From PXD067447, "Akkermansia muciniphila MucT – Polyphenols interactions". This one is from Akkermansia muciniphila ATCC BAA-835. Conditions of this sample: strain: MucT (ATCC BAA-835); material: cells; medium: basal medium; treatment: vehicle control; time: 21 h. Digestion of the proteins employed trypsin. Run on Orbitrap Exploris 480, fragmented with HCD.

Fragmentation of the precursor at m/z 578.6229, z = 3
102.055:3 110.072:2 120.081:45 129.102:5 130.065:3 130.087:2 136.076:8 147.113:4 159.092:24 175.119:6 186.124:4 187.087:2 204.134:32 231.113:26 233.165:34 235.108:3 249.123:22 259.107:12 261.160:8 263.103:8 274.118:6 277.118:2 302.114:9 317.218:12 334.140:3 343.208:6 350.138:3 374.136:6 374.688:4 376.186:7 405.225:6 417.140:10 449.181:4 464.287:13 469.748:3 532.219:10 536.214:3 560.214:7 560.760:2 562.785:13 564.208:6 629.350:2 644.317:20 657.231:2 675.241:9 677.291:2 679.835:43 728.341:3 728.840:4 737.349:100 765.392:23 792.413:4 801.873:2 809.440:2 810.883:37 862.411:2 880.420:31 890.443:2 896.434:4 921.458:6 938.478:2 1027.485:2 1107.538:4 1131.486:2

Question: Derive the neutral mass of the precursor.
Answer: A neutral mass of 1732.847 Da follows from (m/z − 1.00728) × 3.

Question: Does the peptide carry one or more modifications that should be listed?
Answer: No, nothing to report.

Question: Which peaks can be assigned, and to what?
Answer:
ion	m/z
y1+ +R	175.119
y3+ +PA	343.208
y6+ +YFR	809.440
y6++	405.225
y7+ +E	938.478
y7++	469.748
y8++ +W	562.785
y9++ +Y	644.317
y10++ +A	679.835
y11++ +D	737.349
y12++ +F	810.883
b2+ +LF	261.160
b3+ +D	376.186
y5-NH3+	629.350
y6-NH3+	792.413
y7-NH3+	921.458
y8-NH3+	1107.538
y11-H2O++	728.341
y11-NH3++	728.840
y12-H2O++	801.873
a2+	233.165
int AY	235.108
int FD	263.103
int FDA	334.140
int DAYW	536.214
imm. E	102.055
imm. F	120.081
imm. Y	136.076
imm. W	159.092

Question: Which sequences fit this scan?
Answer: LFDAYWEYFRPAR (prob. 99%)
Another precursor seems to contribute: EFDWDFIGK/2 at m/z 578.77, with y1+ 147.113, y2+ 204.134, b2+ 277.118, y3+ 317.218, y4+ 464.287, y6+ 765.392, y7+ 880.420, y8+ 1027.485